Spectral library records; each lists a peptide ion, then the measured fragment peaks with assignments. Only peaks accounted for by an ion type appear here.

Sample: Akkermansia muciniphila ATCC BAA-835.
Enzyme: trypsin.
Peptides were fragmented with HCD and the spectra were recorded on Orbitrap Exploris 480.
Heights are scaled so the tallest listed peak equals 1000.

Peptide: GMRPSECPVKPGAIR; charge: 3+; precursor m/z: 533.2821
mz:102.055 ab:27 imm. E / mz:175.119 ab:195 y1 / mz:226.119 ab:23 int. PGA / mz:257.160 ab:171 y5²⁺ / mz:321.207 ab:51 y6²⁺ / mz:345.172 ab:36 b3 / mz:381.154 ab:36 b7²⁺ / mz:416.260 ab:103 y4 /
mz:429.684 ab:81 b8²⁺ / mz:496.289 ab:48 y5-NH3 / mz:513.314 ab:1000 y5 / mz:630.306 ab:23 a6 / mz:641.409 ab:148 y6 / mz:658.297 ab:106 b6 / mz:733.311 ab:43 a7 / mz:740.484 ab:33 y7 /
mz:761.306 ab:253 b7 / mz:929.433 ab:231 a9 / mz:957.428 ab:231 b9 / mz:958.432 ab:240 b9 M+1 / mz:1085.529 ab:50 b10 / mz:1086.527 ab:53 b10 M+1
Posterior probability: 99%

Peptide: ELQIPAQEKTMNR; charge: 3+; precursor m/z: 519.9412
mz:101.071 ab:245 imm. Q / mz:102.055 ab:80 a1 / mz:175.119 ab:128 y1 / mz:215.139 ab:176 a2 / mz:225.123 ab:133 b2-H2O / mz:297.155 ab:72 int. PAQ / mz:353.182 ab:522 b3-H2O / mz:426.197 ab:76 int. PAQE /
mz:444.722 ab:58 y7-H2O²⁺ / mz:445.214 ab:99 y7-NH3²⁺ / mz:453.727 ab:45 y7²⁺ / mz:489.246 ab:130 y8²⁺ / mz:510.773 ab:92 b9-NH3²⁺ / mz:529.260 ab:82 y9-NH3²⁺ / mz:537.771 ab:1000 y9²⁺ / mz:594.314 ab:146 y10²⁺ /
mz:649.343 ab:117 y5 / mz:649.832 ab:53 y11-NH3²⁺ / mz:778.390 ab:96 y6 / mz:906.450 ab:94 y7 / mz:977.483 ab:70 y8 / mz:1074.538 ab:169 y9
Posterior probability: 99%